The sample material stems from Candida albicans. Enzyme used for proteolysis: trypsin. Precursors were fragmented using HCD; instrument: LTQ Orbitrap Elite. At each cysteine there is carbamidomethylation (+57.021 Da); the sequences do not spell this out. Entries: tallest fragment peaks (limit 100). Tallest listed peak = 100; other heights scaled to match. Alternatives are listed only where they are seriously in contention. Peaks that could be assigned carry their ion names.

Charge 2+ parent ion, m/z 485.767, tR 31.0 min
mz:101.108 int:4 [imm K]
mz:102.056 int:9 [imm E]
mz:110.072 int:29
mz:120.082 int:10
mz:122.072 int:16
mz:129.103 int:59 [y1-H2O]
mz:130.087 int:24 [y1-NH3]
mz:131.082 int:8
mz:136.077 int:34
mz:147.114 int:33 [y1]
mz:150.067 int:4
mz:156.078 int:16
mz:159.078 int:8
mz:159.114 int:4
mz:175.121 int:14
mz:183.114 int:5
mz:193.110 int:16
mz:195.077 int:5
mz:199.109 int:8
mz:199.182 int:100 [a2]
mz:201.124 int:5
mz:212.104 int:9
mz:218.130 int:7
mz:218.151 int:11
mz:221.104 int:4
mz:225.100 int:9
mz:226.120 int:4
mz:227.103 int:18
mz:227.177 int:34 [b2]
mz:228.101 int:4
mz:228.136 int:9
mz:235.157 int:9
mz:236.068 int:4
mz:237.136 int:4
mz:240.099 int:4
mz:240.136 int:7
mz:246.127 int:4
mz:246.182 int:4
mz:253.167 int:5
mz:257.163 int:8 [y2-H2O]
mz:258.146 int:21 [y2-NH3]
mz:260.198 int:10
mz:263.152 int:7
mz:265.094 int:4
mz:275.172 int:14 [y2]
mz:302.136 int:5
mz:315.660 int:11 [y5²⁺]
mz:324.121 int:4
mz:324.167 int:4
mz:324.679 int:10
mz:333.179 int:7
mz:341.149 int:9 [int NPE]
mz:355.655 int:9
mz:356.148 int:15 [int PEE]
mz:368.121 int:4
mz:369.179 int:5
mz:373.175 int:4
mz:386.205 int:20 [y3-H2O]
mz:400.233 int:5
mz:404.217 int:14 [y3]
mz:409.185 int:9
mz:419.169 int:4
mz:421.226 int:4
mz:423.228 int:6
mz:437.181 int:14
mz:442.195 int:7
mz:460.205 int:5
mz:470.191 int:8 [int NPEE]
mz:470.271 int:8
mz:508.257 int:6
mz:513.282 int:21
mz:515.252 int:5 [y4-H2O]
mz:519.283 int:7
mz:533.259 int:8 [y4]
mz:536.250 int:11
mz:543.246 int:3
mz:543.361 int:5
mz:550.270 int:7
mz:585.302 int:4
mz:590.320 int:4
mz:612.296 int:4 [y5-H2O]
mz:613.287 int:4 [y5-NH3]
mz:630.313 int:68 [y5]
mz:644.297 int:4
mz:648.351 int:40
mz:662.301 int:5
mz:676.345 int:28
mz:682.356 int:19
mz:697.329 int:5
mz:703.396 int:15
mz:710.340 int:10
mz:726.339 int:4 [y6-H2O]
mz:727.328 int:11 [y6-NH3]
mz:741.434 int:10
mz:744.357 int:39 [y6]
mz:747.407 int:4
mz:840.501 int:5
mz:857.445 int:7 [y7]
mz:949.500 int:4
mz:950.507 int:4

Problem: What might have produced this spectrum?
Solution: LLNPEEQK (99%)
Looks chimeric with: TTKDDTISASVDAK [z=3] - 218.151 is y2, 333.179 is y3, 519.283 is y5, 590.320 is y6, 662.301 is b6